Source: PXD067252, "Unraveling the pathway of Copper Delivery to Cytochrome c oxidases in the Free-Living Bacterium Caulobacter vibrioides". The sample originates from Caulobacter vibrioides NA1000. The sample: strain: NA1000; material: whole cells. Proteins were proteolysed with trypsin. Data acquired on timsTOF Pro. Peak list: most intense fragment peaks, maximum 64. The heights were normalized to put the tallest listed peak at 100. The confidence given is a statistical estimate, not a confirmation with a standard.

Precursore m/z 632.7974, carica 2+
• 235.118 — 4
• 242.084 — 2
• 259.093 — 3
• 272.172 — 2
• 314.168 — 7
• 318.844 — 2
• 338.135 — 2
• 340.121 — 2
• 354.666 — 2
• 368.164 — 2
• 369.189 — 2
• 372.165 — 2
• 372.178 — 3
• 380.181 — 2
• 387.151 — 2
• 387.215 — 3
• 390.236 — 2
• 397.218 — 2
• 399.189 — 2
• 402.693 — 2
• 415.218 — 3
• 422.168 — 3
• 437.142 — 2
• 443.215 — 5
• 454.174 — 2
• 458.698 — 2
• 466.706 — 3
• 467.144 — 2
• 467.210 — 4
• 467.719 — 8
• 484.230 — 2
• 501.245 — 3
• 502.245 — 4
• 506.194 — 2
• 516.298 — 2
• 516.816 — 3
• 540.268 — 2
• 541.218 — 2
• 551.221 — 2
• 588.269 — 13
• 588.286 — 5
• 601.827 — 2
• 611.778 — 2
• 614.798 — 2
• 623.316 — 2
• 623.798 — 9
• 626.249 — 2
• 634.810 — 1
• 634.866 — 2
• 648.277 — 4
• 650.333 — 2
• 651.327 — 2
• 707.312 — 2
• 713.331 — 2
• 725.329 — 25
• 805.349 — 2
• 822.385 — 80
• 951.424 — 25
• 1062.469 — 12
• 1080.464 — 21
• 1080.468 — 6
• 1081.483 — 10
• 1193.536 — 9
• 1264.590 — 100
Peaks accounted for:
272.172: y2
501.245: y4
588.269: y5
725.329: y6
822.385: y7
951.424: y8
1080.468: y9
1193.536: y10
314.168: b3
443.215: b4
540.268: b5
369.189: y3-NH3
707.312: y6-H2O
805.349: y7-NH3
402.693: y7-H2O++
467.210: y8-H2O++
1062.469: y9-H2O
415.218: a4
623.798: prec-H2O++
1264.590: prec
235.118: internal PH
259.093: internal EE
372.178: internal IEE
551.221: internal PHSDN
Candidate: AIEEPHSDNPR, probability 99%
Formula: C52H81N17O20
Calculated monoisotopic mass: 1263.5844 Da
Protein: Carbamoyl phosphate synthase large chain (carB, Q9A4D6)
Taxon: Caulobacter vibrioides
Precursor neutral mass: 1263.580 Da